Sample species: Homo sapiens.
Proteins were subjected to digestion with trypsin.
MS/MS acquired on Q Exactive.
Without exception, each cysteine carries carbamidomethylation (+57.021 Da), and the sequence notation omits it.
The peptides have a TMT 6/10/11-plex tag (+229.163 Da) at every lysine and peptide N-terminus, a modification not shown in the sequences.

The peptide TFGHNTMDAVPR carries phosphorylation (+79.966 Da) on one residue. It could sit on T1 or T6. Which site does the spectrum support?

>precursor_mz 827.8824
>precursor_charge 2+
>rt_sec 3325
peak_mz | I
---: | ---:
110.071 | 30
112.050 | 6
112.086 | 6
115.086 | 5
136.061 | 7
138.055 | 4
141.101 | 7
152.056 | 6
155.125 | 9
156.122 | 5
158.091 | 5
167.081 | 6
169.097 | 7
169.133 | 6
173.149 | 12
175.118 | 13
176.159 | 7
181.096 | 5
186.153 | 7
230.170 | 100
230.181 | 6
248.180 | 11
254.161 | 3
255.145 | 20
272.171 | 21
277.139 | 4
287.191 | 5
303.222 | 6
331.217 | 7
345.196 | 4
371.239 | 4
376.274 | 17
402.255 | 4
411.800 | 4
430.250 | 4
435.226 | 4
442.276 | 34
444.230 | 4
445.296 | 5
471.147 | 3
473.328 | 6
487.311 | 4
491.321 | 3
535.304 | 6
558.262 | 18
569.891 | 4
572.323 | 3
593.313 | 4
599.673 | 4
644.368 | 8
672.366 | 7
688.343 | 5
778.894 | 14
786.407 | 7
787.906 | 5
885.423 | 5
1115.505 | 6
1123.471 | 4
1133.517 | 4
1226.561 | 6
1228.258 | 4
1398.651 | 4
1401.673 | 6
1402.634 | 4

The site turns out to be T6: TFGHNT(ph)MDAVPR. The fragment evidence, b_1 at 331.217, b_4 at 672.366 and b_5 at 786.407, agrees with T6 but not with T1.

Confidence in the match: secure
What each peak is: imm(H) (110.07); imm(R-NH3) (112.09); y_1-NH3 (158.09); y_1 (175.12); intact tag (230.17); y_2-H2O (254.16); y_2-NH3 (255.15); y_2 (272.17); a_1 (303.22); b_1 (331.22); y_3 (371.24); b_6-H3PO4++ (435.23); y_4 (442.28); b_3 (535.30); b_8-H3PO4++ (558.26); a_4 (644.37); b_4 (672.37); y_6 (688.34); p-H3PO4++ (778.89); b_5 (786.41); y_8-H3PO4 (885.42); b_8-H3PO4 (1115.51); y_11-H3PO4 (1226.56)